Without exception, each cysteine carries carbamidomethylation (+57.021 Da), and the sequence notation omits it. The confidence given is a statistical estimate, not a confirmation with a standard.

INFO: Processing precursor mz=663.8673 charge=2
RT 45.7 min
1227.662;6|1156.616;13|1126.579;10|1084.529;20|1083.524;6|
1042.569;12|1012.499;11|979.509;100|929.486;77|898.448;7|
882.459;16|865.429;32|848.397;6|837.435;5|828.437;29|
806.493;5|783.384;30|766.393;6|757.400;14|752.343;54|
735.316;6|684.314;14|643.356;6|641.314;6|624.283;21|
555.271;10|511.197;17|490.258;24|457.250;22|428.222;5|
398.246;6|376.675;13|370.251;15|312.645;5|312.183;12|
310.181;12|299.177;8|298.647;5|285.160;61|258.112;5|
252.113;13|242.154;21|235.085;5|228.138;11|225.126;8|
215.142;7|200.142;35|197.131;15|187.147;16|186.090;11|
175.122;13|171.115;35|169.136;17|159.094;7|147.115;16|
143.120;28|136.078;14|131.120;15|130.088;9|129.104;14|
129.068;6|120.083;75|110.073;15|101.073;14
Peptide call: VANITANSVFYK
Conf.: very high, 99%
Modifications: none; Formula: C61H95N15O18; Share of listed intensity explained: 41%; Cleavages seen: 10 of 11
Peaks accounted for: y8 929.486 | immonium F 120.083 | b3 285.160 | b2 171.115 | y7 828.437 | a2 143.120 | y3 457.250 | y1 147.115 | a4 370.251 | immonium Y 136.078 | y1-18 129.104 | y6 757.400 | y10 1156.616 | y9 1042.569 | y2 310.181 | y1-17 130.088 | internal ANI 299.177 | y5 643.356 | b4 398.246 | y11 1227.662
Likely interfering peptide: NHSGDIQLFPVVENEHR [z=3] - y1 175.122 | b2 252.113 | y2 312.183 | b5 511.197 | y4 555.271 | b6 624.283 | y5 684.314 | b7 752.343 | y6 783.384 | b8 865.429 | y7 882.459 | y8 979.509 | b9 1012.499 | y9 1126.579

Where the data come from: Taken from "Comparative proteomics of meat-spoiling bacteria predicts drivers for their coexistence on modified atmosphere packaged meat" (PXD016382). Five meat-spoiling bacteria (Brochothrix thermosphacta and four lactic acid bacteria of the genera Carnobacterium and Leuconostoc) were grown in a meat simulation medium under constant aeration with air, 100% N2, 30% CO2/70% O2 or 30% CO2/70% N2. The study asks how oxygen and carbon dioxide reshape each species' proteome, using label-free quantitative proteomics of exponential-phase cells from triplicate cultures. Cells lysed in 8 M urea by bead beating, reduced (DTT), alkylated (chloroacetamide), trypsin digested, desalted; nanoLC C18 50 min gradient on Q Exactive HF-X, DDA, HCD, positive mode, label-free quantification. Sample conditions: material: bacterial cells; medium: meat simulation medium; time: exponential growth phase. Digested with trypsin. Acquisition: HCD on Q Exactive HF-X.